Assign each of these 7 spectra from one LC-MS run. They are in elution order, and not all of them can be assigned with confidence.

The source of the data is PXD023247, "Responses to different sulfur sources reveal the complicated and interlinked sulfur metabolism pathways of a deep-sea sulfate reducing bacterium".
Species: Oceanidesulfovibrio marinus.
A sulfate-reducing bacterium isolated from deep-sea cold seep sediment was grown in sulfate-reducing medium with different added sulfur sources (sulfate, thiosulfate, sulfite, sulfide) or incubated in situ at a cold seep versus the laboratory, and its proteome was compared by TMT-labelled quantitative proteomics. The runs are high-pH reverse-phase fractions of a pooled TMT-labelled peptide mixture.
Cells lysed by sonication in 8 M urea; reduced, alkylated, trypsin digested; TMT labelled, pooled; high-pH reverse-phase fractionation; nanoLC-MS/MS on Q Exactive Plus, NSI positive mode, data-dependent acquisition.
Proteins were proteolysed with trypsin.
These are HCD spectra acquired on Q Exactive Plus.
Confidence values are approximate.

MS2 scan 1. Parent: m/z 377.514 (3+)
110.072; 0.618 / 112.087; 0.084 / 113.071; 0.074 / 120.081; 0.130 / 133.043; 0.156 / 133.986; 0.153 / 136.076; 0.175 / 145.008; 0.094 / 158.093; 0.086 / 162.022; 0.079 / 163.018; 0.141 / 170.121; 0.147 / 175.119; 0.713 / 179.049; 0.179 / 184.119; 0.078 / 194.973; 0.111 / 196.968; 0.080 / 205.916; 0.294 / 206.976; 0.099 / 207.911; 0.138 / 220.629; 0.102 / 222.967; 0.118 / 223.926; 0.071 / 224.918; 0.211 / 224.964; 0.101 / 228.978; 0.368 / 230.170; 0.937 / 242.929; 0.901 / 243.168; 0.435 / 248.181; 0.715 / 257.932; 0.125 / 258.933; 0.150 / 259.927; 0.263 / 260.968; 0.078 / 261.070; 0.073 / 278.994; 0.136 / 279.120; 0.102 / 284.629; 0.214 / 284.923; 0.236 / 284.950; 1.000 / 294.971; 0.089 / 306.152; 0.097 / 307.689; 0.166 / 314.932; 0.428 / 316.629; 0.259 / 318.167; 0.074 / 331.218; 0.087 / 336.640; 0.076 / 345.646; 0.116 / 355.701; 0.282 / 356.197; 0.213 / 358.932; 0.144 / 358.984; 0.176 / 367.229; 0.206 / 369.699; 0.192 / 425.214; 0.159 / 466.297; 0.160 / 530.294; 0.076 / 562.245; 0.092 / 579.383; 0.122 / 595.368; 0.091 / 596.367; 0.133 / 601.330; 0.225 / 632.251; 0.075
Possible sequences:
1. (tmt)-HYAHVDC(cam) | 0.35
Annotated peaks:
| m/z | ion |
|---|---|
| 179.049 | y1 |
| 367.229 | b1 |
| 184.119 | b1++ |
| 530.294 | b2 |
| 601.330 | b3 |
| 369.699 | b4++ |
| 110.072 | immonium H |
| 133.043 | immonium C(cam) |
| 136.076 | immonium Y |
| 230.170 | intact tag |

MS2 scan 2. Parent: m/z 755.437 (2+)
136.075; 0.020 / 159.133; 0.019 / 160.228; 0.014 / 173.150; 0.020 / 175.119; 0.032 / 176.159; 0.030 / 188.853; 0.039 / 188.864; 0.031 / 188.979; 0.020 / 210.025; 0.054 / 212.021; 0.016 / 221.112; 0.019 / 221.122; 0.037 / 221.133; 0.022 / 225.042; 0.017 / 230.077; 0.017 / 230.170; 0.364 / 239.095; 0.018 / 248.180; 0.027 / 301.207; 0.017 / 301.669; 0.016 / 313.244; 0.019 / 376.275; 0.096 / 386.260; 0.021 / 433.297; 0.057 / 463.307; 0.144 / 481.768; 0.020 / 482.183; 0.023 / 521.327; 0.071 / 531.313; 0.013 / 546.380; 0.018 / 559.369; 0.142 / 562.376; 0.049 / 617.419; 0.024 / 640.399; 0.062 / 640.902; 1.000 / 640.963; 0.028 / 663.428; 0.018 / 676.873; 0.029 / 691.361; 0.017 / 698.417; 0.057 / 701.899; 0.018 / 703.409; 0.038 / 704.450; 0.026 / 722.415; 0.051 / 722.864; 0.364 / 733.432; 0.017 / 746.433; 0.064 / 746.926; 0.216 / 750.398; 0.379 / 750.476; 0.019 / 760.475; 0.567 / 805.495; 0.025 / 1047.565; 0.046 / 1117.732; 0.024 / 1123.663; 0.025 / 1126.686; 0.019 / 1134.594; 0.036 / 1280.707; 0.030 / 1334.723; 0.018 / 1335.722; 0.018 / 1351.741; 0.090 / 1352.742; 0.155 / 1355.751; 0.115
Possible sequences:
1. NDYK(tmt)PTVSK(tmt) | 0.99
Annotated peaks:
| m/z | ion |
|---|---|
| 376.275 | y1 |
| 463.307 | y2 |
| 562.376 | y3 |
| 663.428 | y4 |
| 760.475 | y5 |
| 1117.732 | y6 |
| 559.369 | y6++ |
| 640.902 | y7++ |
| 698.417 | y8++ |
| 230.077 | b2 |
| 750.398 | b4 |
| 1047.565 | b7 |
| 1134.594 | b8 |
| 746.433 | prec-H2O++ |
| 746.926 | prec-NH3++ |
| 521.327 | int YK(tmt) |
| 136.075 | immonium Y |
| 230.170 | intact tag |

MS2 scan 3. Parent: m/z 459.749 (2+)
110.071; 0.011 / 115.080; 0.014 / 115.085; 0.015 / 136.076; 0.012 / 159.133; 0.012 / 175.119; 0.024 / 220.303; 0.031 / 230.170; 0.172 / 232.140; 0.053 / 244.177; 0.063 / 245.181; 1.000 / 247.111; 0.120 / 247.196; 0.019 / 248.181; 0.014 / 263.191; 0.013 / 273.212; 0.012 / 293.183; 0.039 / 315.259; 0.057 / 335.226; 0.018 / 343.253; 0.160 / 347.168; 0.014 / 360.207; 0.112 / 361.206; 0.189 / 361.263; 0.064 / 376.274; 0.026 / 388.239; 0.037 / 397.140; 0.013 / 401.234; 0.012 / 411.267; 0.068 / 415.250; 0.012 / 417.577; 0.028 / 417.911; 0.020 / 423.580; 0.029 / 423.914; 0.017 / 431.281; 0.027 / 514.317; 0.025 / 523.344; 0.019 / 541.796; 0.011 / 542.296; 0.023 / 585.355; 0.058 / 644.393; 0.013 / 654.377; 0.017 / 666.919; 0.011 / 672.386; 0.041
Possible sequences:
1. (tmt)-NGLASPM | 0.65
Annotated peaks:
| m/z | ion |
|---|---|
| 247.111 | y2 |
| 401.234 | b2 |
| 514.317 | b3 |
| 585.355 | b4 |
| 672.386 | b5 |
| 654.377 | b5-H2O |
| 644.393 | a5 |
| 230.170 | intact tag |

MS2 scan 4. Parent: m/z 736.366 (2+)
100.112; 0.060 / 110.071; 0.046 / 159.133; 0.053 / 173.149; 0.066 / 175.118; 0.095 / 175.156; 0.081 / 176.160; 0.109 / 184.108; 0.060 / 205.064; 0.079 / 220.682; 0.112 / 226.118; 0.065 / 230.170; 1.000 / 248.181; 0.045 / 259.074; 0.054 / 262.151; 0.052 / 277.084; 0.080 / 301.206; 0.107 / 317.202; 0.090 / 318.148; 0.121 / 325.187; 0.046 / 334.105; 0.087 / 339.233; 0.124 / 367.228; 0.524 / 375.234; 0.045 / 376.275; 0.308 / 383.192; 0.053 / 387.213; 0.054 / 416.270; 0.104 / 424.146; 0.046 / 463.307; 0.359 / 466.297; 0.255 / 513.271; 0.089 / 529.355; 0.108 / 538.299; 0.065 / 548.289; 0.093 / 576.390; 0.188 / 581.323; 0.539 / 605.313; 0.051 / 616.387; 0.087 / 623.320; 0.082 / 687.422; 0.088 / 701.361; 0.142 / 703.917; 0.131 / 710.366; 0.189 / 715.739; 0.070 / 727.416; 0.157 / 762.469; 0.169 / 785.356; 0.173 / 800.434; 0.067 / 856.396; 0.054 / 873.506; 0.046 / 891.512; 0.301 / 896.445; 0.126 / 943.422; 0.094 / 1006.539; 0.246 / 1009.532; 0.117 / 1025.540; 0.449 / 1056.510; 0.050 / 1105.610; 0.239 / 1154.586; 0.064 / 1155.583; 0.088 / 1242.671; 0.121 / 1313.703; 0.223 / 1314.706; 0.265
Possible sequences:
1. LGM(ox)EPQVYYLSR | 0.90
Annotated peaks:
| m/z | ion |
|---|---|
| 175.118 | y1 |
| 262.151 | y2 |
| 375.234 | y3 |
| 538.299 | y4 |
| 701.361 | y5 |
| 800.434 | y6 |
| 1025.540 | y8 |
| 513.271 | y8++ |
| 1154.586 | y9 |
| 318.148 | b3 |
| 383.192 | b4-CH4SO |
| 1155.583 | y9 iso1 |

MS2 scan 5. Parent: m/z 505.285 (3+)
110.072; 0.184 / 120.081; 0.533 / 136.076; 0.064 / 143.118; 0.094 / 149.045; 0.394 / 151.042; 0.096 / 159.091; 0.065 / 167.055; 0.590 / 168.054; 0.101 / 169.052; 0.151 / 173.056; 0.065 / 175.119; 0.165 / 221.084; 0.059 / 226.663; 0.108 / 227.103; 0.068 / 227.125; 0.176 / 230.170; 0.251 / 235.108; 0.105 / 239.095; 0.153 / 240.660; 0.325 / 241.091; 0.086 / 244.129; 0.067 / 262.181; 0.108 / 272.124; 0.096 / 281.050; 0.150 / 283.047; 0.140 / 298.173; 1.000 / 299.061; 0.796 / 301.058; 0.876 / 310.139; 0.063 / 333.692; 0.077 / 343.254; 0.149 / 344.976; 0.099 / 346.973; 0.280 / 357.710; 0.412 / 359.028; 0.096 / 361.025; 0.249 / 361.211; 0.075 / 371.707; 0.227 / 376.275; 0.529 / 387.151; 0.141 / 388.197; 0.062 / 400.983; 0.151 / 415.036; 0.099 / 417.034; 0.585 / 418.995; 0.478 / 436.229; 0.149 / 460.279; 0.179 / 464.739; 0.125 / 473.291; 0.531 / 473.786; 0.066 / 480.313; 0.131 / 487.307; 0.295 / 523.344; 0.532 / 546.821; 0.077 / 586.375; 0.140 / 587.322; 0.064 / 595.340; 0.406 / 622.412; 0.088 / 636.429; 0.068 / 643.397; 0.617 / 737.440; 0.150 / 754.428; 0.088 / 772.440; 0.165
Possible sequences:
1. (tmt)-IHDFEGID(-h2o)K(tmt) | 0.90
Annotated peaks:
| m/z | ion |
|---|---|
| 376.275 | y1 |
| 473.291 | y2 |
| 586.375 | y3 |
| 643.397 | y4 |
| 772.440 | y5 |
| 343.254 | b1 |
| 480.313 | b2 |
| 240.660 | b2++ |
| 595.340 | b3 |
| 298.173 | b3++ |
| 371.707 | b4++ |
| 436.229 | b5++ |
| 464.739 | b6++ |
| 754.428 | y5-H2O |
| 110.072 | immonium H |
| 120.081 | immonium F |
| 230.170 | intact tag |

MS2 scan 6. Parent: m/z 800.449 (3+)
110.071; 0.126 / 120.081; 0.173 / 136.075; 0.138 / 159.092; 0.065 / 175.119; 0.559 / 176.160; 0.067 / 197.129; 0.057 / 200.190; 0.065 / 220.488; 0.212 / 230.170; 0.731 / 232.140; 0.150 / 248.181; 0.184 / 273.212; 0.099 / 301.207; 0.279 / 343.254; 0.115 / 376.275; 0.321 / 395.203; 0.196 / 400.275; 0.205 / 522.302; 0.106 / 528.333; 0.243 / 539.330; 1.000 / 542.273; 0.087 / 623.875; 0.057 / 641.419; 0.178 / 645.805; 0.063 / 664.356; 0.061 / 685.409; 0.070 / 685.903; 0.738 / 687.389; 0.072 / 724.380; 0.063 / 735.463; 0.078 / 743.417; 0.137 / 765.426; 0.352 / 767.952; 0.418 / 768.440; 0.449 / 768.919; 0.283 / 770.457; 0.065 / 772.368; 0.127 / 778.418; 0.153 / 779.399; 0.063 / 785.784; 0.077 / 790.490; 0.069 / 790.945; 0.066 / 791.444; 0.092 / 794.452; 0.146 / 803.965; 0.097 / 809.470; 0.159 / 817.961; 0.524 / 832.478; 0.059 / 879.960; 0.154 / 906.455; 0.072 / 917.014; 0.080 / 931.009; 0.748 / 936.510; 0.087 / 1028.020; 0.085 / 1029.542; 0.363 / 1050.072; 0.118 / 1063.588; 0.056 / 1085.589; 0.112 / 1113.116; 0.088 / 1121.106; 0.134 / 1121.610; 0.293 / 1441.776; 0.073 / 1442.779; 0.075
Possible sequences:
1. (tmt)-AVQIGSEDFTK(tmt)PEPPAVR | 0.99
Annotated peaks:
| m/z | ion |
|---|---|
| 175.119 | y1 |
| 539.330 | y5 |
| 765.426 | y7 |
| 685.903 | y10++ |
| 743.417 | y11++ |
| 879.960 | y14++ |
| 936.510 | y15++ |
| 1050.072 | y17++ |
| 301.207 | b1 |
| 400.275 | b2 |
| 528.333 | b3 |
| 641.419 | b4 |
| 1029.542 | b8 |
| 817.961 | b11++ |
| 931.009 | b13++ |
| 1063.588 | b16++ |
| 1113.116 | b17++ |
| 522.302 | y5-NH3 |
| 768.440 | b6-NH3 |
| 273.212 | a1 |
| 794.452 | prec-H2O+++ |
| 685.409 | int TK(tmt)PE |
| 120.081 | immonium F |
| 230.170 | intact tag |

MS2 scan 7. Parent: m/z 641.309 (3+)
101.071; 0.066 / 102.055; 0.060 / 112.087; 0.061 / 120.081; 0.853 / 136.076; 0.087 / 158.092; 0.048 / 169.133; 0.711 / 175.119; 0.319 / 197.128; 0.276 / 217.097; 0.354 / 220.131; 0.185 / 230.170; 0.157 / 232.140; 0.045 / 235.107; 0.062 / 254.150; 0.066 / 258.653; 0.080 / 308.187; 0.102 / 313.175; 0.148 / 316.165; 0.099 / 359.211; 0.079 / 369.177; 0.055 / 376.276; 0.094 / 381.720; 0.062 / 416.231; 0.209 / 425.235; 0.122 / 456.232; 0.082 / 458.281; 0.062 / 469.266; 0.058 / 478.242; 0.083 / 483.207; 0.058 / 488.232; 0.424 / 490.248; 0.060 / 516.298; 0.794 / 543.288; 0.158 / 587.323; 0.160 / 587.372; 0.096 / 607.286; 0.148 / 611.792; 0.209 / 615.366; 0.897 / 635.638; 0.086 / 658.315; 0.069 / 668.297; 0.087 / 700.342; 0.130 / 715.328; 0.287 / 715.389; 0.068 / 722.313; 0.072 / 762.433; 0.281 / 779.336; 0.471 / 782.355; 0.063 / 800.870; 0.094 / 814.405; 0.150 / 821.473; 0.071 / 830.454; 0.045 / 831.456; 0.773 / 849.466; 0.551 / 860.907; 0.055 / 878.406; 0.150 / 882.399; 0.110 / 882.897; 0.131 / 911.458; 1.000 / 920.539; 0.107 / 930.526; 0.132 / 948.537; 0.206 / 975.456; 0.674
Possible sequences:
1. (tmt)-EVEQLEQDYSQFR with a sodium ion in place of a proton (+21.982 Da); the site is not settled | 0.60
Annotated peaks:
| m/z | ion |
|---|---|
| 175.119 | y1 |
| 700.342 | y5 |
| 483.207 | y7++ |
| 668.297 | y10++ |
| 782.355 | y12++ |
| 359.211 | b1 |
| 458.281 | b2 |
| 587.323 | b3 |
| 158.092 | y1-NH3 |
| 635.638 | prec-NH3+++ |
| 101.071 | immonium Q |
| 102.055 | immonium E |
| 112.087 | immonium R-NH3 |
| 120.081 | immonium F |
| 136.076 | immonium Y |
| 230.170 | intact tag |